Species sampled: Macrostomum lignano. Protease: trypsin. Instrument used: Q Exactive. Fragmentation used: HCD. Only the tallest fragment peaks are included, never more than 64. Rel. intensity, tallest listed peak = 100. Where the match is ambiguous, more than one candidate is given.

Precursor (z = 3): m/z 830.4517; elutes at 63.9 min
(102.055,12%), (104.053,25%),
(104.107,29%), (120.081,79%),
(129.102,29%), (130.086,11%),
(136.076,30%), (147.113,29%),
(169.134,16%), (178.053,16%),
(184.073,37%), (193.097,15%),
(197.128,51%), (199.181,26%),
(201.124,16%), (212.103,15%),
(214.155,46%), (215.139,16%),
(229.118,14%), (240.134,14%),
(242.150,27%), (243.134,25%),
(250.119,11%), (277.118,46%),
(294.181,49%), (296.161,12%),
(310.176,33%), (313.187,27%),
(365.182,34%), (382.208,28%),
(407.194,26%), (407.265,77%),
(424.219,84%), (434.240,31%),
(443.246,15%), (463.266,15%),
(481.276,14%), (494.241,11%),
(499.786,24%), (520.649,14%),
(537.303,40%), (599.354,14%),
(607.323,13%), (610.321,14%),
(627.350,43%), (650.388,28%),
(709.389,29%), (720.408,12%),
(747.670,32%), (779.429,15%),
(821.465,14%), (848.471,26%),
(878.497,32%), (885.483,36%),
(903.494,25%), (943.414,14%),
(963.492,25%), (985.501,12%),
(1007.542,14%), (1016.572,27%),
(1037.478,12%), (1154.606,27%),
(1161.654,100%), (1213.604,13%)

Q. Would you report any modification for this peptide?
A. No modification to report.

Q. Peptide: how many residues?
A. 22 residues.

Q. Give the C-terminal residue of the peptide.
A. That is lysine (K).

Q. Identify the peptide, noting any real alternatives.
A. GYPPVIPPNSTLVFEVELINYK
P(correct): 99%
Close rivals: none found

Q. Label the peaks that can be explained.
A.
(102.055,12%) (imm(E)), (104.053,25%) (unknown),
(104.107,29%) (unknown), (120.081,79%) (imm(F)),
(129.102,29%) (y1-H2O), (130.086,11%) (y1-NH3),
(136.076,30%) (imm(Y)), (147.113,29%) (y1),
(169.134,16%) (unknown), (178.053,16%) (unknown),
(184.073,37%) (unknown), (193.097,15%) (a2),
(197.128,51%) (unknown), (199.181,26%) (unknown),
(201.124,16%) (unknown), (212.103,15%) (unknown),
(214.155,46%) (unknown), (215.139,16%) (unknown),
(229.118,14%) (unknown), (240.134,14%) (unknown),
(242.150,27%) (unknown), (243.134,25%) (unknown),
(250.119,11%) (unknown), (277.118,46%) (unknown),
(294.181,49%) (int(PPV)), (296.161,12%) (unknown),
(310.176,33%) (y2), (313.187,27%) (unknown),
(365.182,34%) (unknown), (382.208,28%) (unknown),
(407.194,26%) (y3-NH3), (407.265,77%) (int(PPVI)),
(424.219,84%) (y3), (434.240,31%) (unknown),
(443.246,15%) (unknown), (463.266,15%) (unknown),
(481.276,14%) (unknown), (494.241,11%) (unknown),
(499.786,24%) (unknown), (520.649,14%) (unknown),
(537.303,40%) (y4), (599.354,14%) (a6),
(607.323,13%) (unknown), (610.321,14%) (int(PPNSTL)),
(627.350,43%) (b6), (650.388,28%) (y5),
(709.389,29%) (unknown), (720.408,12%) (unknown),
(747.670,32%) (unknown), (779.429,15%) (y6),
(821.465,14%) (unknown), (848.471,26%) (unknown),
(878.497,32%) (y7), (885.483,36%) (unknown),
(903.494,25%) (unknown), (943.414,14%) (unknown),
(963.492,25%) (unknown), (985.501,12%) (unknown),
(1007.542,14%) (y8), (1016.572,27%) (unknown),
(1037.478,12%) (unknown), (1154.606,27%) (y9),
(1161.654,100%) (unknown), (1213.604,13%) (unknown)

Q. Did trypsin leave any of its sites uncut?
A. No site was missed.